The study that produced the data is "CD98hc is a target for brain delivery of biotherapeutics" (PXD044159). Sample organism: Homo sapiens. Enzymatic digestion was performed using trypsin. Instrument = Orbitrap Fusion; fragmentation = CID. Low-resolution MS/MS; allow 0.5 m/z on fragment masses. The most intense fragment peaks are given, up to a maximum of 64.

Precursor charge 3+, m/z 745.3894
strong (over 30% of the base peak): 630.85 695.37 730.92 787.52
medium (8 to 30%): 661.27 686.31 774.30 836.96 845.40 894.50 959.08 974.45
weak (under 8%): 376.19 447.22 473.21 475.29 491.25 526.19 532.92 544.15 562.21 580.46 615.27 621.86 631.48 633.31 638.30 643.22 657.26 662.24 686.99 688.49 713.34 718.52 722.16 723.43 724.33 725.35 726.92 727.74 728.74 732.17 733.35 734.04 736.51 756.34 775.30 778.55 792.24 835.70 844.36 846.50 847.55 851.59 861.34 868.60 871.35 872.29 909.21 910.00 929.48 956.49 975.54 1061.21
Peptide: LGFEDVIAEPVTTHSFDK[TMT6plex]
Estimated probability: 99%
Matched intensity: 77%
Protein's organism: Homo sapiens
Precursor neutral mass: 2233.146 Da
Ions assigned: {"787.52": "y(12)++", "730.92": "y(11)++", "630.85": "y(9)++", "695.37": "y(10)++", "894.50": "y(14)++", "836.96": "y(13)++", "686.31": "y(10)-H2O++", "661.27": "b(6)", "774.30": "b(7)", "959.08": "y(15)++", "845.40": "b(8)", "974.45": "b(9)", "376.19": "y(1)", "562.21": "b(5)", "544.15": "b(5)-H2O", "643.22": "b(6)-H2O", "725.35": "y(4)", "846.50": "b(8) isotope", "491.25": "y(2)", "775.30": "b(7) isotope", "447.22": "b(4)", "662.24": "b(6) isotope", "975.54": "b(9) isotope", "638.30": "y(3)", "756.34": "b(7)-H2O", "844.36": "y(5)-H2O"}